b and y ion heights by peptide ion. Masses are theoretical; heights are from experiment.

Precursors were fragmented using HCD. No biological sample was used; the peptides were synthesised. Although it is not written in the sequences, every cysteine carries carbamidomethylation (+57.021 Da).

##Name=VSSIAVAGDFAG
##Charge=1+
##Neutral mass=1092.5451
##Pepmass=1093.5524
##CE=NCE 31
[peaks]
187.108/40 b2
274.140/70 b3
294.145/80 y3
387.224/100 b4
458.261/1000 b5
466.193/40 y5
537.230/110 y6
557.329/240 b6
628.366/110 b7
636.299/70 y7
685.388/40 b8
707.336/40 y8
800.415/170 b9
947.483/50 b10

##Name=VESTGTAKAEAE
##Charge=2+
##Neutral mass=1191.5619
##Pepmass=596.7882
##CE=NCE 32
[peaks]
148.060/290 y1
219.098/270 y2
229.118/1000 b2
316.150/130 b3
417.198/20 b4
419.177/30 y4
487.743/20 b10 2+
523.262/20 b11 2+
547.272/140 y5
618.309/160 y6
719.357/130 y7
774.399/20 b8
776.378/360 y8
845.436/30 b9
877.426/180 y9
964.458/790 y10
974.479/120 b10
1045.516/30 b11
1093.501/100 y11

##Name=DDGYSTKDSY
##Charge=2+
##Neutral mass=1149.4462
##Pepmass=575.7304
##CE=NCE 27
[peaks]
182.081/240 y1
231.061/410 b2
269.113/70 y2
288.083/480 b3
384.140/10 y3
451.146/70 b4
512.235/140 y4
538.178/20 b5
613.283/210 y5
700.315/1000 y6
863.378/160 y7
882.348/90 b8
920.400/340 y8
969.380/160 b9

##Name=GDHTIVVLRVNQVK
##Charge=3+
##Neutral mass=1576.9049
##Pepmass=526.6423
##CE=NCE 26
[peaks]
147.113/316 y1
173.056/35 b2
246.181/70 y2
310.115/368 b3
411.162/158 b4
428.772/18 y7 2+
488.283/35 y4
496.288/53 b9 2+
524.246/70 b5
527.840/333 y9 2+
545.822/18 b10 2+
584.382/527 y10 2+
587.351/18 y5
602.844/123 b11 2+
623.315/70 b6
634.906/1000 y11 2+
666.873/386 b12 2+
703.436/105 y12 2+
716.407/123 b13 2+
722.383/18 b7

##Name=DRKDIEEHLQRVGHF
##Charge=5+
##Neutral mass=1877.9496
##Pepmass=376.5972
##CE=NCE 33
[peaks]
166.086/1000 y1
200.619/80 b3 2+
258.132/560 b4 2+
272.135/270 b2
303.145/150 y2
308.172/30 y5 2+
314.674/90 b5 2+
331.851/160 y8 3+
341.833/50 b8 3+
360.167/120 y3
372.201/270 y6 2+
374.865/30 y9 3+
379.196/70 b6 2+
400.230/300 b3
417.879/50 y10 3+
422.214/280 b10 3+
428.743/350 y7 2+
443.717/80 b7 2+
455.574/50 y11 3+
459.235/80 y4
474.248/240 b11 3+
497.272/240 y8 2+
507.271/50 b12 3+
512.246/290 b8 2+
515.257/530 b4
526.278/180 b13 3+
561.794/60 y9 2+
568.788/60 b9 2+
615.336/80 y5
626.315/190 y10 2+
628.341/30 b5
632.818/30 b10 2+
740.371/20 y12 2+
743.395/150 y6
757.384/80 b6
856.479/120 y7
886.427/50 b7

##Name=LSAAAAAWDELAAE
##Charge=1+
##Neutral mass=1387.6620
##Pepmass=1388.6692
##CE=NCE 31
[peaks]
343.198/214 b4
414.235/483 b5
485.272/1000 b6
556.309/843 b7
742.388/483 b8
857.415/438 b9
986.458/629 b10
1099.542/169 b11

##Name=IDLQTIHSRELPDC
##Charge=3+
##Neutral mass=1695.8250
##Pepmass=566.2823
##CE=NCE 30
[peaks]
179.048/550 y1
229.118/290 b2
294.075/130 y2
391.128/690 y3
507.227/80 y8 2+
597.317/190 b10 2+
614.293/110 y10 2+
653.859/100 b11 2+
678.322/130 y11 2+
734.864/610 y12 2+
759.899/170 b13 2+
792.378/1000 y13 2+
876.388/160 y7
1013.447/230 y8
1126.531/60 y9
1193.627/200 b10
1227.579/60 y10

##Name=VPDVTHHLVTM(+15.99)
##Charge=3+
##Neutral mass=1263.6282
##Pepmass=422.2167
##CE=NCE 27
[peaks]
166.053/937 y1
197.128/95 b2
267.101/1000 y2
312.155/143 b3
366.169/79 y3
393.698/349 b7 2+
411.224/16 b4
427.713/16 y7 2+
450.240/937 b8 2+
477.247/48 y8 2+
479.253/63 y4
499.775/222 b9 2+
534.761/111 y9 2+
583.287/825 y10 2+
616.312/63 y5
649.330/79 b6
753.371/48 y6
786.389/111 b7
854.419/63 y7
899.473/413 b8
953.487/48 y8
1068.514/48 y9

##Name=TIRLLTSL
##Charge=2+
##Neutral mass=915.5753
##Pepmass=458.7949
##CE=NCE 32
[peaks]
132.102/1000 y1
215.139/80 b2
219.134/700 y2
242.666/20 b4 2+
299.208/30 b5 2+
320.182/50 y3
349.732/30 b6 2+
371.240/250 b3
484.324/230 b4
597.408/610 b5
698.456/580 b6
702.451/380 y6
785.488/690 b7
815.535/40 y7

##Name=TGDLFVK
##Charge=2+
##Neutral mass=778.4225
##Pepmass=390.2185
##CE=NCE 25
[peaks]
147.113/170 y1
159.076/250 b2
246.181/140 y2
274.103/140 b3
387.187/30 b4
393.250/140 y3
506.334/230 y4
534.256/40 b5
621.361/520 y5
678.382/1000 y6

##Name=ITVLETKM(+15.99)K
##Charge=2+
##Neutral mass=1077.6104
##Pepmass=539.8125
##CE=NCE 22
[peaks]
147.113/80 y1
215.139/580 b2
294.148/120 y2
314.207/160 b3
383.212/70 y6 2+
422.243/30 y3
427.292/100 b4
432.747/1000 y7 2+
483.270/960 y8 2+
523.291/240 y4
556.334/70 b5
652.333/510 y5
657.382/30 b6
765.417/730 y6
785.477/60 b7
864.486/740 y7
932.512/70 b8
965.534/180 y8

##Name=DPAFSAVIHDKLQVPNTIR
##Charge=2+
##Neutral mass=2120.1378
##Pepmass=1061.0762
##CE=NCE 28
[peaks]
175.119/80 y1
284.124/80 b3
431.193/30 b4
518.225/50 b5
589.262/100 b6
600.346/400 y5
688.330/230 b7
699.415/90 y6
766.949/70 y13 2+
801.414/120 b8
827.473/110 y7
845.984/80 y15 2+
919.518/60 y16 2+
938.473/100 b9
940.557/100 y8
955.036/60 y17 2+
1003.563/1000 y18 2+
1068.652/150 y9
1181.595/30 b11
1183.679/130 y10
1320.738/230 y11
1433.822/140 y12
1521.806/70 b14

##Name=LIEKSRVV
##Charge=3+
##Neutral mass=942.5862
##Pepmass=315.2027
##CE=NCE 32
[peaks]
118.086/100 y1
217.155/60 y2
227.175/10 b2
286.176/90 b5 2+
294.695/90 y5 2+
359.216/20 y6 2+
373.256/100 y3
415.758/40 y7 2+
460.288/990 y4
588.383/1000 y5
717.425/840 y6

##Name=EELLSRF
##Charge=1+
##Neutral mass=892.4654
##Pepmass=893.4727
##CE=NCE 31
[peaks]
259.092/950 b2
322.187/240 y2
372.177/1000 b3
485.261/160 b4
635.388/1000 y5
728.394/780 b6
764.430/670 y6